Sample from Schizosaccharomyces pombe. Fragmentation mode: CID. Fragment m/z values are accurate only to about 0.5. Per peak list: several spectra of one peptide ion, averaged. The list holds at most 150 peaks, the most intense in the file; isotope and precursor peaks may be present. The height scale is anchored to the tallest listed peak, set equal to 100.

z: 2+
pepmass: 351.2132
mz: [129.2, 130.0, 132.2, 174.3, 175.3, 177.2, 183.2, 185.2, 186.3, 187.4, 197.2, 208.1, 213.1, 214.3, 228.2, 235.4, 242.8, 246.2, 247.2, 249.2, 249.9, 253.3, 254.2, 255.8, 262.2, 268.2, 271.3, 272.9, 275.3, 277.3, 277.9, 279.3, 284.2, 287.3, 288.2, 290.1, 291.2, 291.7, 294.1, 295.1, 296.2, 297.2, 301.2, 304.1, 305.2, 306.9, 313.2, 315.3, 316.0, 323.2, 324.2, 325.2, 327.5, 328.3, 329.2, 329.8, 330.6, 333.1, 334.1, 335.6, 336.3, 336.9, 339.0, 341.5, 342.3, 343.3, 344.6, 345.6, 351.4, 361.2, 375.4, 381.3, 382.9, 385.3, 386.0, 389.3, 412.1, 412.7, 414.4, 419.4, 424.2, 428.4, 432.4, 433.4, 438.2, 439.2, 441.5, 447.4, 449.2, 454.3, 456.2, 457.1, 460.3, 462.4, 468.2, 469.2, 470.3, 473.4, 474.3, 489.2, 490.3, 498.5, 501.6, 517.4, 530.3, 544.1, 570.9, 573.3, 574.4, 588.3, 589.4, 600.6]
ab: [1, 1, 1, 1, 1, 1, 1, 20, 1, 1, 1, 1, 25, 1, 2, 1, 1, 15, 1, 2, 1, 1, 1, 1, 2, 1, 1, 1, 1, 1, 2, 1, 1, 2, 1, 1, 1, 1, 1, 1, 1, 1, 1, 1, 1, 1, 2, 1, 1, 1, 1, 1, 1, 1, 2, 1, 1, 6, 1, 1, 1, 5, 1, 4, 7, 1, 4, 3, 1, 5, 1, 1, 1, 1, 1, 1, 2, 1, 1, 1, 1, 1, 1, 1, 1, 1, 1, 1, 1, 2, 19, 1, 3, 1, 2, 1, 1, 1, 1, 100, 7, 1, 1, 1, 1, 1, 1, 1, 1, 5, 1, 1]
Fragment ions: [(246.2, "y(2) +VK"), (361.2, "y(3) +D"), (489.2, "y(5) +GA"), (588.3, "y(6) +V"), (213.1, "b(2) +IV"), (456.2, "b(5) +GAD"), (185.2, "a(2)"), (342.3, "parent-H2O++"), (457.1, "b(5) 13C"), (490.3, "y(5) 13C"), (589.4, "y(6) 13C")]
Ranking:
- IVGADVK | very likely, 90%
Modified residues: none
Calculated monoisotopic mass: 700.4119 Da
Bonds covered: 4 of 6
Protein: Thioredoxin-2, mitochondrial (trx2, O94504)
Protein positions: 116-122
Protein's organism: Schizosaccharomyces pombe
Order not fixed by the main ion series: G3-A4, V6-K7